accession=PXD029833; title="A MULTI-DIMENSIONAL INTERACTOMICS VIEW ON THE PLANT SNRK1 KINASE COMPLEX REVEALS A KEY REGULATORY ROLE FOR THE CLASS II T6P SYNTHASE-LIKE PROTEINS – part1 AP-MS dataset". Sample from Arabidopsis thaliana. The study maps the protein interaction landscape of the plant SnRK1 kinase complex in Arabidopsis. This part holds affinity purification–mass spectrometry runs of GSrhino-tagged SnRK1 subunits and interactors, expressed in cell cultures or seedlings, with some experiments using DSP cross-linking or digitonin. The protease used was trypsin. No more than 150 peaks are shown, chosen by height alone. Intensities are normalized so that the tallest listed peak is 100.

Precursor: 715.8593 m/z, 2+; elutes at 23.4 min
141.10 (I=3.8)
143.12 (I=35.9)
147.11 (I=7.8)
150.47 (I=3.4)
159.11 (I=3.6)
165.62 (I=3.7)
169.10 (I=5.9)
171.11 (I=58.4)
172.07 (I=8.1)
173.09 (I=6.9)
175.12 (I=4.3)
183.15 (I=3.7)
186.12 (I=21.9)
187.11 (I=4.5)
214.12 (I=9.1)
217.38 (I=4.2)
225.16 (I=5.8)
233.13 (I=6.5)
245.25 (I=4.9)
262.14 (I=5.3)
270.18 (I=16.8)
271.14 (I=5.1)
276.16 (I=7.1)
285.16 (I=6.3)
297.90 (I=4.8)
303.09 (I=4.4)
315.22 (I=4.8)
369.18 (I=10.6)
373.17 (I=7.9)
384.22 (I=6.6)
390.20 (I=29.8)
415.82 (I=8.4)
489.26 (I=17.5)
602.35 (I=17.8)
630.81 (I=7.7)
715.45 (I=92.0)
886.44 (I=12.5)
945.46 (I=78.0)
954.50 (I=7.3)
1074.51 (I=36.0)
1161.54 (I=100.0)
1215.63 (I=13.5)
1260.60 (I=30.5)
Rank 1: AVVSEGGNDLVNEK
Match probability: 0.99
Alternatives: none
Formula: C59H99N17O24
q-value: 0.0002
Species: Arabidopsis thaliana
Precursor neutral mass: 1429.704 Da
Order taken from the database: A1-V2, G6-D9
Peak labels: [(1161.54, "y11"), (945.46, "y9"), (171.11, "b2"), (1074.51, "y10"), (143.12, "a2"), (1260.60, "y12"), (390.20, "y3"), (186.12, "internal-VN-CO"), (602.35, "y5"), (489.26, "y4"), (270.18, "b3"), (214.12, "internal-VN"), (172.07, "internal-GN"), (373.17, "y3-NH3"), (147.11, "y1"), (630.81, "y12²⁺"), (276.16, "y2"), (169.10, "internal-VS-H2O"), (187.11, "internal-VS"), (159.11, "internal-VS-CO")]